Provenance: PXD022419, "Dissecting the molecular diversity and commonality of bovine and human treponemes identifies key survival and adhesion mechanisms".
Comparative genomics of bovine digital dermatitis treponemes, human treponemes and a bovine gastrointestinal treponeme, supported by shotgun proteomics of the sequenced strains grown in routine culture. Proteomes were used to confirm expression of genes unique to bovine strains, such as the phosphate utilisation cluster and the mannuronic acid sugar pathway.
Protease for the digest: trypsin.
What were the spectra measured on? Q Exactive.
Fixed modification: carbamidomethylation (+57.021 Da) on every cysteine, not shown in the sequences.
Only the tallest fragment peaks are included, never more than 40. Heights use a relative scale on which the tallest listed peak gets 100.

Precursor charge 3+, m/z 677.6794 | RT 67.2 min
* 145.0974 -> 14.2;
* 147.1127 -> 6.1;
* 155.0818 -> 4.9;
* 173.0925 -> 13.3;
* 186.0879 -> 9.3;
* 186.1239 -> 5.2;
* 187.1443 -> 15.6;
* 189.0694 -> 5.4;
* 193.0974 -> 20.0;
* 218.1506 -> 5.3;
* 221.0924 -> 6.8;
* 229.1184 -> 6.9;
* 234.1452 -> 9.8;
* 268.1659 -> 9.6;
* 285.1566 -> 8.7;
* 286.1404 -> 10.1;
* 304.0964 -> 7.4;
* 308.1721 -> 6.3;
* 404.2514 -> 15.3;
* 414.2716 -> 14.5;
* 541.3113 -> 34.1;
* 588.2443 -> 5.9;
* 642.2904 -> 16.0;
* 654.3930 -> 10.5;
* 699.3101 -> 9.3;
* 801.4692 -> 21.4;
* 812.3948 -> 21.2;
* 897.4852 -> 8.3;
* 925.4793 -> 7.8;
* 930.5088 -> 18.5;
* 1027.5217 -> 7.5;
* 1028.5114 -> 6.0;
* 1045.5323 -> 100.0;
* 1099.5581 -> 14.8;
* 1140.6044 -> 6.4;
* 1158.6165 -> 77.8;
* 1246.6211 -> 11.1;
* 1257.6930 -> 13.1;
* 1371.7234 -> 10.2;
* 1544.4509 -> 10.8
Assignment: ATLDGMANVLN(deam)EFLHGISK
ID confidence: 99%
Modifications: deamidation on N11; Elemental formula: C89H143N23O29S; Share of listed intensity explained: 74%
Annotation:
* 145.0974 -> 14.2 [a2];
* 147.1127 -> 6.1 [y1];
* 155.0818 -> 4.9 [b2-H2O];
* 173.0925 -> 13.3 [b2];
* 186.0879 -> 9.3 [int AN];
* 186.1239 -> 5.2 [?];
* 187.1443 -> 15.6 [?];
* 189.0694 -> 5.4 [int GM];
* 193.0974 -> 20.0 [?];
* 218.1506 -> 5.3 [?];
* 221.0924 -> 6.8 [?];
* 229.1184 -> 6.9 [int LD];
* 234.1452 -> 9.8 [y2];
* 268.1659 -> 9.6 [b3-H2O];
* 285.1566 -> 8.7 [int ANV];
* 286.1404 -> 10.1 [int LDG];
* 304.0964 -> 7.4 [int DGM];
* 308.1721 -> 6.3 [int LHG];
* 404.2514 -> 15.3 [y4];
* 414.2716 -> 14.5 [?];
* 541.3113 -> 34.1 [y5];
* 588.2443 -> 5.9 [?];
* 642.2904 -> 16.0 [b7-H2O];
* 654.3930 -> 10.5 [y6];
* 699.3101 -> 9.3 [?];
* 801.4692 -> 21.4 [y7];
* 812.3948 -> 21.2 [?];
* 897.4852 -> 8.3 [?];
* 925.4793 -> 7.8 [?];
* 930.5088 -> 18.5 [y8];
* 1027.5217 -> 7.5 [y9-H2O];
* 1028.5114 -> 6.0 [y9-NH3];
* 1045.5323 -> 100.0 [y9];
* 1099.5581 -> 14.8 [?];
* 1140.6044 -> 6.4 [y10-H2O];
* 1158.6165 -> 77.8 [y10];
* 1246.6211 -> 11.1 [?];
* 1257.6930 -> 13.1 [y11];
* 1371.7234 -> 10.2 [y12];
* 1544.4509 -> 10.8 [?]